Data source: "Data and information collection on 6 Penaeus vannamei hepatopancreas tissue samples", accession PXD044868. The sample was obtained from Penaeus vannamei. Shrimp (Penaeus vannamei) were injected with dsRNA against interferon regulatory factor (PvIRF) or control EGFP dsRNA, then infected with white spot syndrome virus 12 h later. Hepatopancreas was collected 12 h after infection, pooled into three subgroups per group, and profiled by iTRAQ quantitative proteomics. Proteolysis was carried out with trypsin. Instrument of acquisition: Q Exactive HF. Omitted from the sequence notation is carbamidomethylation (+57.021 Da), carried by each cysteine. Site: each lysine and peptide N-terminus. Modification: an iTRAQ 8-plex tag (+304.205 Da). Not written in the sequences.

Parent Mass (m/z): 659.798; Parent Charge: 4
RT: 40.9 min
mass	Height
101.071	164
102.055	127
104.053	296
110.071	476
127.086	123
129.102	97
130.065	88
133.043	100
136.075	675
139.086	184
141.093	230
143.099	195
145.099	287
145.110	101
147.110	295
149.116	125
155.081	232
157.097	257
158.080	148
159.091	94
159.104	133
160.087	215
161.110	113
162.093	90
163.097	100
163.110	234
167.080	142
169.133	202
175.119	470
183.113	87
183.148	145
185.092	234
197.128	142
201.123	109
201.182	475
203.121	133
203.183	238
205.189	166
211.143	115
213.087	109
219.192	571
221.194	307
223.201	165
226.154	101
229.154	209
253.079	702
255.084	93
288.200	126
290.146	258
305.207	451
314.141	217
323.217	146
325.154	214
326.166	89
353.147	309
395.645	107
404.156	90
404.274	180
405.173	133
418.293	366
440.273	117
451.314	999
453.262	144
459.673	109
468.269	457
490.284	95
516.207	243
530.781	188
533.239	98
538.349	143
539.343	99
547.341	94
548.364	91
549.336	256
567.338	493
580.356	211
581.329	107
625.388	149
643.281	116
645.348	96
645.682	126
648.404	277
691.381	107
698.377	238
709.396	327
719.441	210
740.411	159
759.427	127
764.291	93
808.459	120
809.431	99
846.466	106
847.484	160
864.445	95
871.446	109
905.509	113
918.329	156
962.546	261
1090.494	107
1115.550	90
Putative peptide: YVMPSINPDGYEYCHTDDR
Conf.: uncertain, 60%
Peak annotations: 102.055 imm(E), 104.053 imm(M), 110.071 imm(H), 133.043 imm(C(cam)), 136.075 imm(Y), 175.119 y1, 290.146 y2, 405.173 y3, 440.273 a1, 468.269 b1, 539.343 a2, 549.336 b2-H2O, 567.338 b2, 643.281 y5, 698.377 b3, 764.291 y12++, 864.445 b5-H2O